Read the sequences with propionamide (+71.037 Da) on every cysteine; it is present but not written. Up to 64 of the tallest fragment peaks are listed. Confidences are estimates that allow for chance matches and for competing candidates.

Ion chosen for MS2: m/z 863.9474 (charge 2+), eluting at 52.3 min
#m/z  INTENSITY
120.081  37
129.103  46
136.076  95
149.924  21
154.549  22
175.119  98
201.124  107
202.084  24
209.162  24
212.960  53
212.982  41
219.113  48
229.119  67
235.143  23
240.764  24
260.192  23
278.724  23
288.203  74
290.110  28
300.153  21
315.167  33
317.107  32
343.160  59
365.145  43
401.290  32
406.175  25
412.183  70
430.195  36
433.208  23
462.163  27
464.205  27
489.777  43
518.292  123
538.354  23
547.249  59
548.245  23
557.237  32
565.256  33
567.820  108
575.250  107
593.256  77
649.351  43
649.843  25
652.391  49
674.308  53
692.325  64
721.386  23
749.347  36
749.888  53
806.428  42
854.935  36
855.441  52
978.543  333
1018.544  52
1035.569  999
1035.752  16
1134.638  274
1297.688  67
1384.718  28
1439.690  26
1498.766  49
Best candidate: DLGGSYVGPTQNHILR 0.99
Modified residues: none
Theoretical neutral mass: 1725.8798 Da
Precursor error: +0.2 ppm
Share of listed intensity explained: 82%
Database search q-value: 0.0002
Cleavage: one end was not made by the enzyme
Order not shown by the fragments: P9-Q11
Fragment ions: {"Y immonium": 136.076, "y1": 175.119, "a2": 201.124, "int(GGS)": 202.084, "b2": 229.119, "y2": 288.203, "a4": 315.167, "b4": 343.160, "int(GGSY)": 365.145, "y3": 401.290, "b5-H2O": 412.183, "b5": 430.195, "y8++": 489.777, "y9++": 518.292, "y4": 538.354, "y10++": 567.820, "b6-H2O": 575.250, "b6": 593.256, "y11++": 649.351, "y5": 652.391, "b7-H2O": 674.308, "b7": 692.325, "y13++": 721.386, "b8": 749.347, "y14++": 749.888, "y15++": 806.428, "prec-H2O++": 854.935, "prec-NH3++": 855.441, "y8": 978.543, "y9-NH3": 1018.544, "y9": 1035.569, "y10": 1134.638, "y11": 1297.688, "y12": 1384.718, "b14": 1439.690, "y14": 1498.766}

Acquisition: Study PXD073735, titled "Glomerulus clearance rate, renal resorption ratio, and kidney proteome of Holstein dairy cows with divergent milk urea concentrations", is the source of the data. Sample organism: Bos taurus. Sample details: strain: German Holstein; material: kidney cortex and medulla; medium: total mixed ration, 15% crude protein. Protein digestion was performed with trypsin. The instrument used was Q Exactive HF.